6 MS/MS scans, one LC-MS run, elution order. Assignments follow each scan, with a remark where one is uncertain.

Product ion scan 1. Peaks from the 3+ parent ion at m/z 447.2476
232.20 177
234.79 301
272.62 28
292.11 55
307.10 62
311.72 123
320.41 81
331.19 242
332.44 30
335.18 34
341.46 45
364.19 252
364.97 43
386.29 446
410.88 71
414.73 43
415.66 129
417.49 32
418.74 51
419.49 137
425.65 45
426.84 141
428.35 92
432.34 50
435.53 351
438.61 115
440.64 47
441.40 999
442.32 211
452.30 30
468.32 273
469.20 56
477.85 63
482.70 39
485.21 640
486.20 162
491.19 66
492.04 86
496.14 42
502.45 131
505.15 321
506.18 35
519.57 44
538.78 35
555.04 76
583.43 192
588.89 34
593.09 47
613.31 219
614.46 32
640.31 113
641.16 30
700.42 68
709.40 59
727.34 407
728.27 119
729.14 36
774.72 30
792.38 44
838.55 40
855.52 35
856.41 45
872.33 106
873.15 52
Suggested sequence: (+229.16)-GVVQSGDHVGR
Chance of being right: 99%
Other contenders: none found
Theoretical neutral mass: 1338.7207 Da
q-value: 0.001
Specificity: one end was not made by the enzyme
Order taken from the database: G1-V2, G10-R11
Fragment ions:
y2	232.20
y4²⁺	234.79
y5²⁺	292.11
y6-H2O²⁺	311.72
y3	331.19
y7²⁺	364.19
b2	386.29
y8²⁺	428.35
p-H2O³⁺	441.40
y4	468.32
y4+i	469.20
y9²⁺	477.85
b3	485.21
b3+i	486.20
b8²⁺	505.15
b9²⁺	555.04
b10²⁺ or y5	583.43
b4	613.31
b4+i	614.46
y6	640.31
y6+i	641.16
b5	700.42
y7	727.34
y7+i	728.27
b7	872.33
b7+i	873.15

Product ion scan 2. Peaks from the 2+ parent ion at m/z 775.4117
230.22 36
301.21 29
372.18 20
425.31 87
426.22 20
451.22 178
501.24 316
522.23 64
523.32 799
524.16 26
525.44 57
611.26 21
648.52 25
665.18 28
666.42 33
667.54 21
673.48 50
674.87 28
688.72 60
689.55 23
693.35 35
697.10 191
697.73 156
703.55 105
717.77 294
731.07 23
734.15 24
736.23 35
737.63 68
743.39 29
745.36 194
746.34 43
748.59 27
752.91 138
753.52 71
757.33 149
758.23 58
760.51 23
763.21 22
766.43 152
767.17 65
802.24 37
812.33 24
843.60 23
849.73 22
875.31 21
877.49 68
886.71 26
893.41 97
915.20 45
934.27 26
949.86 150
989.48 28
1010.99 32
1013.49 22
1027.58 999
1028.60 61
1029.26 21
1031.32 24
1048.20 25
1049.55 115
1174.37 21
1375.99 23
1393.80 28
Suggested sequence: (+229.16)-VGDPQELNGITR + a sodium ion in place of a proton (+21.982 Da) (site open)
Chance of being right: 30%
Other contenders: something unlisted (prob. 70%)
Fragment ions:
a1	301.21
y3-NH3	372.18
b3	523.32
b3+i	524.16
y6	673.48
b5	748.59
p-H2O²⁺	766.43
b6	877.49
y9	1027.58
y9+i	1028.60

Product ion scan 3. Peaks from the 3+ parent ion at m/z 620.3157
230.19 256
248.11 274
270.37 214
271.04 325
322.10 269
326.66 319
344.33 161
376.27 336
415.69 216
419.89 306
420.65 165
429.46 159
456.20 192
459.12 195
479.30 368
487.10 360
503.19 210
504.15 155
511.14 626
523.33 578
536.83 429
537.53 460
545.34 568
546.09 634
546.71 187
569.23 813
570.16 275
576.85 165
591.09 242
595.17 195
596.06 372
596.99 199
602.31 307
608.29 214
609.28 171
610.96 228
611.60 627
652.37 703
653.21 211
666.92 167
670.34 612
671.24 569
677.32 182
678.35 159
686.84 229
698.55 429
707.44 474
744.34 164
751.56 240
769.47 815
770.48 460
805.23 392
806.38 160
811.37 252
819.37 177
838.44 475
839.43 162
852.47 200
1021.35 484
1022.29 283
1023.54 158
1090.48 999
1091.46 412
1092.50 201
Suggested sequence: (+229.16)-EPITVS(-18.01)SEQMSHFR
Chance of being right: 70%
Other contenders: (+229.16)-EPIT(-18.01)VSSEQMSHFR (prob. 15%); something unlisted (prob. 15%)
Fragment ions (first sequence):
y3²⁺	230.19
y2	322.10
b2	456.20
y3	459.12
y8²⁺	511.14
y4 or y9²⁺	546.09
b3	569.23
b3+i	570.16
y10²⁺	595.17
b4	670.34
y5	677.32
b5 or b12²⁺	769.47
y6	805.23
y6+i	806.38
b6	838.44
b6+i	839.43
y8	1021.35
y8+i	1022.29
y9	1090.48
y9+i	1091.46

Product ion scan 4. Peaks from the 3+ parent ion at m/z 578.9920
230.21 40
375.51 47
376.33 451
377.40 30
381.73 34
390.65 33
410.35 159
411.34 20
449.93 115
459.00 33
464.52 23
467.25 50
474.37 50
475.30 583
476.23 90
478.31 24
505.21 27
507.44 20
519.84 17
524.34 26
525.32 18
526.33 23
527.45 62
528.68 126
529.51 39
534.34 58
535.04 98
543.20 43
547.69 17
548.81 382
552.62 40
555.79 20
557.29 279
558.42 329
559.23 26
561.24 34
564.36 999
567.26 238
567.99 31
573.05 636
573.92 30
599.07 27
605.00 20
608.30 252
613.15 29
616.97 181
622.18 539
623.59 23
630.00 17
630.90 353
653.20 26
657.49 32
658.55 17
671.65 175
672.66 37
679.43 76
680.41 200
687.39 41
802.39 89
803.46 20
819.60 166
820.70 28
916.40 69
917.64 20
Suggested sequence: (+229.16)-VVVC(+57.02)DNGT(-18.01)GFVK(+229.16)
Chance of being right: 80%
Other contenders: something unlisted (prob. 20%)
Fragment ions:
y1	376.33
y1+i	377.40
y6²⁺ or b2-H2O	410.35
b6-H2O²⁺	449.93
y7²⁺	467.25
y2	475.30
y2+i	476.23
b3	527.45
b8²⁺	528.68
b9²⁺	557.29
p-H2O³⁺	573.05
y9²⁺	605.00
y3 or b10-H2O²⁺	622.18
b10²⁺	630.90
b11-H2O²⁺	671.65
y4	679.43
b11²⁺	680.41
b4	687.39
b5	802.39
b5+i	803.46
y6	819.60
y6+i	820.70
b6	916.40

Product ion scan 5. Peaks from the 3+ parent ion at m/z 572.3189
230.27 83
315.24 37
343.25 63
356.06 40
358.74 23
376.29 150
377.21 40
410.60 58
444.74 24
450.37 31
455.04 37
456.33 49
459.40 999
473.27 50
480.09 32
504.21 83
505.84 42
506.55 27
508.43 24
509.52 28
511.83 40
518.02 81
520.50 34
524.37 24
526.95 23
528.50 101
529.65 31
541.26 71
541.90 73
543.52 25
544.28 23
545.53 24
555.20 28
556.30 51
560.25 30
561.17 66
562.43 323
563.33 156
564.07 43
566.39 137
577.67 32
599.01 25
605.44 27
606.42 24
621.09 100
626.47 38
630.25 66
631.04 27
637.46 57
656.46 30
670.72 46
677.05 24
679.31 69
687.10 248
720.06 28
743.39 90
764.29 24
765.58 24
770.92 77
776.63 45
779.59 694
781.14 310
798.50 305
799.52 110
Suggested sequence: unidentified

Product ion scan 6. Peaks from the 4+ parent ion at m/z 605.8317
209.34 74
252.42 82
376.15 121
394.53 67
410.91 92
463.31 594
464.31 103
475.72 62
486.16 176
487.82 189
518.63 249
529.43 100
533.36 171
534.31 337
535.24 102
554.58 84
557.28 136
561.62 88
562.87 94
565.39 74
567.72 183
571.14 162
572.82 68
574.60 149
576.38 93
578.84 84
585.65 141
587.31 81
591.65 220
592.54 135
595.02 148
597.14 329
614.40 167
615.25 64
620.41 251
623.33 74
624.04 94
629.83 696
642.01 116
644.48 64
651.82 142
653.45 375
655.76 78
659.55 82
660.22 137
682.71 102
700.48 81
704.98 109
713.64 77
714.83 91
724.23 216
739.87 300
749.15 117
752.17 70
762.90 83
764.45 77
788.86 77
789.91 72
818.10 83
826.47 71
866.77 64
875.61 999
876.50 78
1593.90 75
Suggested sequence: (+229.16)-QQQFNVQALVAVGDHASK(+229.16) with a sodium ion in place of a proton (+21.982 Da); the site is not settled
Chance of being right: 90%
Other contenders: none found
Fragment ions:
y1	376.15
y2	463.31
y2+i	464.31
b2	486.16
b6²⁺	487.82
y3	534.31
y3+i	535.24
y9²⁺	567.72
b8²⁺	587.31
y15-H2O³⁺ or b3-NH3	597.14
b3	614.40
b3+i	615.25
y4-H2O or b16³⁺	653.45
y11²⁺	660.22
y12²⁺	724.23
y13-H2O²⁺	764.45
b14²⁺ or b5	875.61

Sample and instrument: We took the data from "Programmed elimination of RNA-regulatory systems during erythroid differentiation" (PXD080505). Species listed for the study: Homo sapiens and Mus musculus. Sorted reticulocytes lysed in urea, reduced/alkylated, chloroform-methanol precipitated, Trypsin/LysC digested, TMT labeled, pooled, basic pH reversed-phase fractionated (12 fractions), nanoLC on Accucore C18, Orbitrap Lumos/Ascend with FAIMS in SPS-MS3 mode. The proteins underwent trypsin digestion. Which fragmentation method? CID. Expect fragment mass errors of up to 0.5 m/z.